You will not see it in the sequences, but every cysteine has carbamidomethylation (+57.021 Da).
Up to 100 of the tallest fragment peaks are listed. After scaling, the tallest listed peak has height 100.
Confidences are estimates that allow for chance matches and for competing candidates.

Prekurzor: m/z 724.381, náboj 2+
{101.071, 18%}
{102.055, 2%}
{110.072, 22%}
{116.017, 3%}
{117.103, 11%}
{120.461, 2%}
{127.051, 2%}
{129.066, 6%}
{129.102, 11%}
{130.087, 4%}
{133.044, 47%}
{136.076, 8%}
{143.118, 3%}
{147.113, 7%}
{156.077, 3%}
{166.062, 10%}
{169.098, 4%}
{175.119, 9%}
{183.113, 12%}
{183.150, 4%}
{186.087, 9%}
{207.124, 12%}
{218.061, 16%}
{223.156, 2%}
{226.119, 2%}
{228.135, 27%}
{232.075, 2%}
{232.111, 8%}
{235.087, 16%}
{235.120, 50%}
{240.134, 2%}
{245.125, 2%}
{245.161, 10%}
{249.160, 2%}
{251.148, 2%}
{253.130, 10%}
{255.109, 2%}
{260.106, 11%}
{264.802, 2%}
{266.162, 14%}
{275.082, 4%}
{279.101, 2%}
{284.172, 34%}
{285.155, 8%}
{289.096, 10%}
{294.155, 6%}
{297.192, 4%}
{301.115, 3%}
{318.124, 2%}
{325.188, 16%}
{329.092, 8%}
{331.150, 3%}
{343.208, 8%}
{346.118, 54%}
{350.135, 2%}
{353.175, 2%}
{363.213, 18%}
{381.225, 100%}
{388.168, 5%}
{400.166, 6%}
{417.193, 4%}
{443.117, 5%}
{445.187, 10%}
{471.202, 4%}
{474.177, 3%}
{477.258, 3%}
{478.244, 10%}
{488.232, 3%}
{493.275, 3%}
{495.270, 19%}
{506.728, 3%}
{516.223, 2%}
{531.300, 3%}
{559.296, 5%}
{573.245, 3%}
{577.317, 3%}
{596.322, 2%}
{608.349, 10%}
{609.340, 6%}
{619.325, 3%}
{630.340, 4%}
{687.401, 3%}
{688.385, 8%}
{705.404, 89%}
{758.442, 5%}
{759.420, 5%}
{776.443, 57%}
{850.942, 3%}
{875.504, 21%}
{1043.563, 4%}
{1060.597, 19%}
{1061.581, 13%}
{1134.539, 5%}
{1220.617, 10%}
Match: GAVCGQVAPLNPHK (99%)
PTMs: only the fixed ones
Intensity explained: 75%
Bonds covered: 12 of 13
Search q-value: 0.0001
From protein: ADP-ribosylglycohydrolase (HMPREF9195_01188, A0AA87NMG5)
Protein positions: 267-280
Order not shown by the fragments: G1-A2
Fragment matches:
- 147.113: y1
- 284.172: y2
- 381.225: y3
- 495.270: y4
- 608.349: y5
- 705.404: y6
- 776.443: y7
- 875.504: y8
- 1060.597: y10
- 1220.617: y11
- 129.066: b2
- 228.135: b3
- 388.168: b4
- 445.187: b5
- 573.245: b6
- 129.102: y1-H2O
- 130.087: y1-NH3
- 266.162: y2-H2O
- 363.213: y3-H2O
- 477.258: y4-H2O
- 478.244: y4-NH3
- 688.385: y6-NH3
- 759.420: y7-NH3
- 1043.563: y10-NH3
- 101.071: a2
- 417.193: a5
- 169.098: int(AP)
- 186.087: int(GQ)
- 207.124: int(PH-CO)
- 218.061: int(CG)
- 232.111: int(VC-CO)
- 235.120: int(PH)
- 260.106: int(VC)
- 285.155: int(GQV)
- 325.188: int(PLN)
- 346.118: int(CGQ)
- 559.296: int(PLNPH)
- 110.072: immonium H
- 133.044: immonium C(cam)

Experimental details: Recorded for this sample: organism: Treponema sp. T19; material: cell pellet. Proteolysis was carried out with trypsin. MS used: Q Exactive.